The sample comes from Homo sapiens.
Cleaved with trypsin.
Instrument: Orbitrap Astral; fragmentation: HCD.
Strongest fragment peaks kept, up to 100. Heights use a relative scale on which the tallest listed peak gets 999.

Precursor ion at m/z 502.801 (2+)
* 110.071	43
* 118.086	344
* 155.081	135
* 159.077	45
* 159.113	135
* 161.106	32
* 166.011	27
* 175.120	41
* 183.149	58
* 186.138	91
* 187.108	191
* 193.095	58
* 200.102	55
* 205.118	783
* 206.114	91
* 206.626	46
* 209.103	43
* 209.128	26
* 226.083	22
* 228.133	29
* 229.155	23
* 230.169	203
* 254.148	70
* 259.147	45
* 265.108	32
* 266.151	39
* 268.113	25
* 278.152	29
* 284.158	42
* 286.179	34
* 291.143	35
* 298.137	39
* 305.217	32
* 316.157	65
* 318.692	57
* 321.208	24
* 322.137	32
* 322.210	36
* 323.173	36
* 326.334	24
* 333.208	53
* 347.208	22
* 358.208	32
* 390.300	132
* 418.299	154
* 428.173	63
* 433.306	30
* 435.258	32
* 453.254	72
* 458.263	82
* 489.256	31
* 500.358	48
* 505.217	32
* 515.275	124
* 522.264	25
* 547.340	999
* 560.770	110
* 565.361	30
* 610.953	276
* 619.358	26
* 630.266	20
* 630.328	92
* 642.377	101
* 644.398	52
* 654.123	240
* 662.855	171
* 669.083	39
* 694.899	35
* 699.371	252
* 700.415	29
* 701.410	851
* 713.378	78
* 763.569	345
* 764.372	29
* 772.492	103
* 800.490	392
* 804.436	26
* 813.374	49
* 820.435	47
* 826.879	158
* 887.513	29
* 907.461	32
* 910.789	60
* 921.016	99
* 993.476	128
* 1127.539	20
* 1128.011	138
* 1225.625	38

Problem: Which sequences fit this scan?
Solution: (tmtpro)-IEPGVSV
Confidence: very likely
Other contenders: (tmtpro)-LEPGVSV (long shot)

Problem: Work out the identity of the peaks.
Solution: 118.086 = y1; 155.081 = PG internal; 187.108 = y2-H2O; 205.118 = y2; 254.148 = PGV internal; 286.179 = y3-H2O; 305.217 = tag ion; 390.300 = a1; 418.299 = b1; 458.263 = y5; 547.340 = b2; 644.398 = b3; 701.410 = b4; 772.492 = a5; 800.490 = b5; 887.513 = b6